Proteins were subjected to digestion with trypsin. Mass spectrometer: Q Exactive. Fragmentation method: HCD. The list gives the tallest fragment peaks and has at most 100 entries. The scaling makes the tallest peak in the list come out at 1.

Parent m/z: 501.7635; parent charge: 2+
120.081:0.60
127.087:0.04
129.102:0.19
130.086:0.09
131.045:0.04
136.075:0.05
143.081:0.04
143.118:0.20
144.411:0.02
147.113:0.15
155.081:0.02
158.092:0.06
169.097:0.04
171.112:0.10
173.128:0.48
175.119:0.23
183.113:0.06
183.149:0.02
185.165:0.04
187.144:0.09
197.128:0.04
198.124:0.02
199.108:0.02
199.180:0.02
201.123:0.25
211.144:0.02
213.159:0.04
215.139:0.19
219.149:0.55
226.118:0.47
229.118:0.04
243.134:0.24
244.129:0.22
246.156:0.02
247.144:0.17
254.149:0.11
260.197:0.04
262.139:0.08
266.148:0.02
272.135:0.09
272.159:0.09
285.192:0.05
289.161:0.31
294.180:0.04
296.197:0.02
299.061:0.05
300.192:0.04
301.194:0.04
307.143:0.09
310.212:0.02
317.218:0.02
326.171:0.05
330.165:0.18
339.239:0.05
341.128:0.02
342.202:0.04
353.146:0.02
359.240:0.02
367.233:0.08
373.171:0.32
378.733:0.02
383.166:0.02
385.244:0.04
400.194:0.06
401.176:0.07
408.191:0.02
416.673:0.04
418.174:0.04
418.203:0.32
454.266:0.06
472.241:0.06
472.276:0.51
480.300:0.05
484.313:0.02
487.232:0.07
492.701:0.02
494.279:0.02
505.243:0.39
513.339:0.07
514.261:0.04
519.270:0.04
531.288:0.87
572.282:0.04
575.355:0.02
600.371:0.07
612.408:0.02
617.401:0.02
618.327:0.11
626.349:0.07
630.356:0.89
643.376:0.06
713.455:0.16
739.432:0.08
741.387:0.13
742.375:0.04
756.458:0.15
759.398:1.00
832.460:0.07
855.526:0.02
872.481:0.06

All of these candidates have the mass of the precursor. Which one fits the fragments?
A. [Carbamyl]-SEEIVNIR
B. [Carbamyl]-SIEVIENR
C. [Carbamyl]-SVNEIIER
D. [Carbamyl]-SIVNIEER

The answer is B.

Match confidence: 90%
Peak labels:
175.119	y1
289.161	y2
418.203	y3
531.288	y4
266.148	y4^2+
630.356	y5
759.398	y6
872.481	y7
131.045	b1
244.129	b2
373.171	b3
472.241	b4
158.092	y1-NH3
272.135	y2-NH3
400.194	y3-H2O
401.176	y3-NH3
514.261	y4-NH3
741.387	y6-H2O
742.375	y6-NH3
226.118	b2-H2O
185.165	VI-CO internal
201.123	EV-CO internal
213.159	VI internal
215.139	IE-CO internal
229.118	EV internal
243.134	IE internal
342.202	IEV internal